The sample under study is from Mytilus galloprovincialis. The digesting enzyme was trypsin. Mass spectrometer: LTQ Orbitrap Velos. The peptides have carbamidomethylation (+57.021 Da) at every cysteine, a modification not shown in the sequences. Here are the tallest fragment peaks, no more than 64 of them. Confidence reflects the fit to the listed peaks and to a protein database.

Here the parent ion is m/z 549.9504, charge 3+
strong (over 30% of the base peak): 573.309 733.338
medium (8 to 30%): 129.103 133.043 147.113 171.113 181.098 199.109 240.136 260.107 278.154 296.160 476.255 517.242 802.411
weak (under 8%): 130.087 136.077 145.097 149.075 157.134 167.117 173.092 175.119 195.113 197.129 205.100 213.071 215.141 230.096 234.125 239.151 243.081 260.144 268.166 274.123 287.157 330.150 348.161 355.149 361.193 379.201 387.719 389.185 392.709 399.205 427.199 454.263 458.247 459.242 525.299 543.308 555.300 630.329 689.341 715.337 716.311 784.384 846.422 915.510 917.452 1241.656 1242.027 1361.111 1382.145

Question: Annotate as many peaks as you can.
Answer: y5 573.309, y6 733.338, y4 476.255, y2 278.154, imm(C(cam)) 133.043, b7 802.411, b2 260.107, y1-H2O 129.103, internal PT 199.109, y3-H2O++ 181.098, internal PPT 296.160, y1 147.113, internal PT-CO 171.113, b4 517.242, y3 379.201, y7 846.422, internal TA 173.092, internal PP 195.113, internal LC 274.123, y8 917.452, y6-NH3 716.311, y5-H2O 555.300, y4-H2O 458.247, y2-H2O 260.144, internal IT-H2O 197.129, b7-H2O++ 392.709, internal PTM 330.150, y5++ 287.157, b5 630.329, internal PPTM 427.199, internal TA-CO 145.097, internal IT 215.141, y1-NH3 130.087, internal PP-CO 167.117, y3-H2O 361.193, b2-NH3 243.081

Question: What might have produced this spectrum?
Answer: MQKEITALCPPTMK 99%

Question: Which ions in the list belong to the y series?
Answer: y1, y2, y3, y4, y5, y6, y7 and y8.

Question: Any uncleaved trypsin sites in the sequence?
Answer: Yes; the enzyme missed 1, after K3.